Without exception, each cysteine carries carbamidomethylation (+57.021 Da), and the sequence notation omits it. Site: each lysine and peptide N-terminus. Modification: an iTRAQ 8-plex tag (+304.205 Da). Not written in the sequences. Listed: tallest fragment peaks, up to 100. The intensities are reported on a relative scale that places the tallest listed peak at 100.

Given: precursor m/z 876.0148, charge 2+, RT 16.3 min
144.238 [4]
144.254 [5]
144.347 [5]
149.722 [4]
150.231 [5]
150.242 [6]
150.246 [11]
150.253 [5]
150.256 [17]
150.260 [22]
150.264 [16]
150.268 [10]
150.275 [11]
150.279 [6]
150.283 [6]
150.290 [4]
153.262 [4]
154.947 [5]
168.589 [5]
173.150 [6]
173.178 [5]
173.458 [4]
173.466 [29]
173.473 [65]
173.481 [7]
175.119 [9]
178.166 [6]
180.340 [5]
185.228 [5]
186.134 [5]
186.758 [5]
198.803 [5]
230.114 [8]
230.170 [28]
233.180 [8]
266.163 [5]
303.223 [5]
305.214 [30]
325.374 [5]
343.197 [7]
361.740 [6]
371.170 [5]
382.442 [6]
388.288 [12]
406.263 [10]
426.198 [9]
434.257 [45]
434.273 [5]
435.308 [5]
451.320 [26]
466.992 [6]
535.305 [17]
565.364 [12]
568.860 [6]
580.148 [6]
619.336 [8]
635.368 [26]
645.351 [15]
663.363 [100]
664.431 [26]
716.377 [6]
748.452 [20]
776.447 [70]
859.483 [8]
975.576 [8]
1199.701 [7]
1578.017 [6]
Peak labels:
b3 663.363
b4 776.447
b1 434.257
intact tag 305.214
y1 451.320
a3 635.368
y3 664.431
a4 748.452
b2 535.305
b3-18 645.351
y2 565.364
a1 406.263
internal PDVN 426.198
internal TQ 230.114
y6 975.576
y5-17 859.483
y8-17 1199.701
internal TQI 343.197
Peptide call: ETQIVPDVNK
Match confidence: 0.99
Modifications: only the fixed ones; Elemental formula: C63[13C]14H131N19[15N]2O24; Monoisotopic mass: 1750.0086 Da; Precursor mass error: +3.7 ppm; Bond coverage: 7 of 9; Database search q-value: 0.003; Source protein: Free methionine-R-sulfoxide reductase (YKL069W, P36088); Residues: 109-118; Taxon: Saccharomyces cerevisiae; Neutral mass: 1750.015 Da; Order not shown by the fragments: V5-D7

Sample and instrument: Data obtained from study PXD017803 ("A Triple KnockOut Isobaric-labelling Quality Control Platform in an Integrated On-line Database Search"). Sample organism: Saccharomyces cerevisiae. Peptides were generated by digestion with trypsin. Ions fragmented via HCD.